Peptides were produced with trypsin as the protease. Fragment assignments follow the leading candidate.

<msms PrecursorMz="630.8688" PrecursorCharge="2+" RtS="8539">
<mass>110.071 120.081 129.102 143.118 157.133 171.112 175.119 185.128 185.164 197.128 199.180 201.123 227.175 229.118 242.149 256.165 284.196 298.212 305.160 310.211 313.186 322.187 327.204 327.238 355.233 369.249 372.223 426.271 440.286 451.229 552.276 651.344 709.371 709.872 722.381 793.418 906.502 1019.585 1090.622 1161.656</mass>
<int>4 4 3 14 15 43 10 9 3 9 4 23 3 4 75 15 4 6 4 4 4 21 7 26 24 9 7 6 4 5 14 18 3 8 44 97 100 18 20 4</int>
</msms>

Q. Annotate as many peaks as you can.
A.
906.502 y8
793.418 y7
242.149 b3
722.381 y6
171.112 b2
327.238 a4
355.233 b4
201.123 internal-VT
322.187 y2
1090.622 y10
1019.585 y9
651.344 y5
157.133 internal-AI-28
256.165 internal-AAI
552.276 y4
143.118 a2
175.119 y1
185.128 internal-AI
369.249 internal-AAII
298.212 internal-AII
451.229 y3
305.160 y2-17
199.180 internal-II-28
1161.656 y11
120.081 immonium F
227.175 internal-II

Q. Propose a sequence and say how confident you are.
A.
1) VAAIIAAVTEFR [99%]

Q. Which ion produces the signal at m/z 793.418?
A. For m/z 793.418, the assignment is y7: the last 7 residues (AAVTEFR), charge 1+.